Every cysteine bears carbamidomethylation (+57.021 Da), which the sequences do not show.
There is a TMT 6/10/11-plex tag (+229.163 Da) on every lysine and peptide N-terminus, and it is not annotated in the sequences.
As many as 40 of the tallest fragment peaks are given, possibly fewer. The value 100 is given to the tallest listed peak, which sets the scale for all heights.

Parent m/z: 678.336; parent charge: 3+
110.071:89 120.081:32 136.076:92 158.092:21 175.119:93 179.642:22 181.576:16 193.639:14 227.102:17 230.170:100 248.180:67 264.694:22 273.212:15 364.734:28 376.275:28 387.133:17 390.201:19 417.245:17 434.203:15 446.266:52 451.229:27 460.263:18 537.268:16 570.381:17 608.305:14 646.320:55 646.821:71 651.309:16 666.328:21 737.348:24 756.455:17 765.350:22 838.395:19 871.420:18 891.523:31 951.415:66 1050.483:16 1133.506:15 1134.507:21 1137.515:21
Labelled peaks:
ion	m/z
intact tag	230.170
y1	175.119
Imm-Y	136.076
y8	951.415
Imm-F	120.081
y3	451.229
y6	765.350
y1-NH3	158.092
b5-CH4SO	756.455
y5	651.309
y9	1050.483
y3-NH3	434.203
b1++	193.639
Top candidate: RM(ox)ISSYVGENAEFER (almost certain, 99%)
Molecular formula: C84[13C]4H138N23[15N]O29S
Monoisotopic mass: 2031.9887 Da
Intensity explained: 41%
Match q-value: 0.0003
Species: Mus musculus
Neutral mass: 2031.986 Da

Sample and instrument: Material from Mus musculus was analysed. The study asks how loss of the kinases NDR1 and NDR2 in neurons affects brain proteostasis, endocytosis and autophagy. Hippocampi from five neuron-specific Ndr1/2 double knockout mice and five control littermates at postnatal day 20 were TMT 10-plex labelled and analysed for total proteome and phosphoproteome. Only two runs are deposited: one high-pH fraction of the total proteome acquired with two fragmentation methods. Recorded for this sample: strain: C57BL/6J background; material: hippocampus; time: postnatal day 20; extract: total proteome (phospho-enrichment flow-through), high-pH reversed-phase fraction; tmt mix: 5 control and 5 Ndr1/2 double knockout hippocampi; fraction: high-pH fraction 4. Enzyme used for proteolysis: trypsin. Setup: Orbitrap Eclipse, HCD.